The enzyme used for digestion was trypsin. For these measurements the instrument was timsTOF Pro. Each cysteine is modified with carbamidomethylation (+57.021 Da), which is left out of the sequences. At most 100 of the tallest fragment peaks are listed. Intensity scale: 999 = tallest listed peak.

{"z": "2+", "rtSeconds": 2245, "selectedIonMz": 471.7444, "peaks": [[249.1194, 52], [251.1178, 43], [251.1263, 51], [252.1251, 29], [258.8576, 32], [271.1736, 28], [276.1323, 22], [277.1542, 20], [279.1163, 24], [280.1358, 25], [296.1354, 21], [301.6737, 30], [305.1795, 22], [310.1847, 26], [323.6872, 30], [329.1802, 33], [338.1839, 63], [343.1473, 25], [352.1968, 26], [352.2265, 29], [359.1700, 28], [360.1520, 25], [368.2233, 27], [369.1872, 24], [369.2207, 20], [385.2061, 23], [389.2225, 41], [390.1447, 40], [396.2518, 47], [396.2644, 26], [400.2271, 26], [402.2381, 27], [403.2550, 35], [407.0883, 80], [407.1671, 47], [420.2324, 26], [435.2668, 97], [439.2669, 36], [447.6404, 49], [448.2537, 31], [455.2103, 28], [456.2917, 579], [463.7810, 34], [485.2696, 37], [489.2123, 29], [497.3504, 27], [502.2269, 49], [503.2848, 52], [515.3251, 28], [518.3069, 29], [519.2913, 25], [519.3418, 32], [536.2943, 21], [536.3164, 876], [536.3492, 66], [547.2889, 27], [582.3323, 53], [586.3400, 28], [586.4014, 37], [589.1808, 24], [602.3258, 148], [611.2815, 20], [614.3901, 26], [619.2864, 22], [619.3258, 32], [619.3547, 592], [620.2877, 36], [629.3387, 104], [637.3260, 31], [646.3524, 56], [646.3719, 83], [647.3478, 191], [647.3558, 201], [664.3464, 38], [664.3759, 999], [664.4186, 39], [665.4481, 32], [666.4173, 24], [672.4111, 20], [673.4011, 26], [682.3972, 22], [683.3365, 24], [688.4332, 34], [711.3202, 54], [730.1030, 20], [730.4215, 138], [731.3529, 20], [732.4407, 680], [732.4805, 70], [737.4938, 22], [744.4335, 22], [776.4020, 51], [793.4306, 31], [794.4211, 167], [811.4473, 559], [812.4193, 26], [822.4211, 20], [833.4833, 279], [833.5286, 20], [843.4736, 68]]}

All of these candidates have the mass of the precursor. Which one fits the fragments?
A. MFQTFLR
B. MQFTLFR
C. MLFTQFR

MFQTFLR, choice A. b and y ions matched: 6 for A, 4 for B and 1 for C.

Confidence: 0.95
Fragment matches: {"y5": 664.3759, "y4": 536.3164, "y6": 811.4473, "y5-NH3": 647.3478, "y6-NH3": 794.4211, "y3": 435.2668, "y5-H2O": 646.3719, "b3": 407.1671, "a2": 251.1178, "b3-NH3": 390.1447, "y6-H2O": 793.4306, "y5-H2O^2+": 323.6872, "y4-H2O": 518.3069, "y2-NH3": 271.1736, "y4-NH3": 519.2913, "b2": 279.1163}